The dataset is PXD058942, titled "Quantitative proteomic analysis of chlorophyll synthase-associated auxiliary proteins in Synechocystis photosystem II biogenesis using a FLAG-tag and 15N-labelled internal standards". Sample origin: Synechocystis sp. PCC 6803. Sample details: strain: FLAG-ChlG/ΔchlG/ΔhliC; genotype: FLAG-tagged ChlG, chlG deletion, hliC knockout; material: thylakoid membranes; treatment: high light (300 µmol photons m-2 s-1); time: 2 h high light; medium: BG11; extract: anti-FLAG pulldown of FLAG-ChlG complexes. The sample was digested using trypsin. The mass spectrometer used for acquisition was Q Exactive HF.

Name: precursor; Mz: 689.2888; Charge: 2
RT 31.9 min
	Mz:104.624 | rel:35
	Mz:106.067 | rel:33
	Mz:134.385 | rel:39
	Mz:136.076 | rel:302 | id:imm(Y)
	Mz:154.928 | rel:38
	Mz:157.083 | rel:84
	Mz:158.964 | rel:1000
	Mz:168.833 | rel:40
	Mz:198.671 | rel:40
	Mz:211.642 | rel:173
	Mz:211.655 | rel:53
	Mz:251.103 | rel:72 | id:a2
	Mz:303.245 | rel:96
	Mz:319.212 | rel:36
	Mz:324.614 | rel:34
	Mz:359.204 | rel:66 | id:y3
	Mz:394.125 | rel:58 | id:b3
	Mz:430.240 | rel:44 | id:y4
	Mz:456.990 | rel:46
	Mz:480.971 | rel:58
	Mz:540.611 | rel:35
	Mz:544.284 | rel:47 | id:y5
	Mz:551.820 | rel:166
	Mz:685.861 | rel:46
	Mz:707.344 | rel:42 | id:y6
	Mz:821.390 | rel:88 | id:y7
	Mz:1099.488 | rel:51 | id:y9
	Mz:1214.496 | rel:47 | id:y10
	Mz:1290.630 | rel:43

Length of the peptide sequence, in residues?
The peptide is 11 residues long.

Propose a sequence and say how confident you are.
{"YDDYNYNAPSR": "near certain, 99%"}

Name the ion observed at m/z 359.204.
Peak m/z 359.204 -> y3: the last 3 residues (PSR), charge 1+.

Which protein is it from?
Chaperone protein dnaK3 (dnaK3, P73098), residues 650 to 660.

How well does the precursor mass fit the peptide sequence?
We calculate m/z 689.2889, so the error is -0.2 ppm.

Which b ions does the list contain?
b3.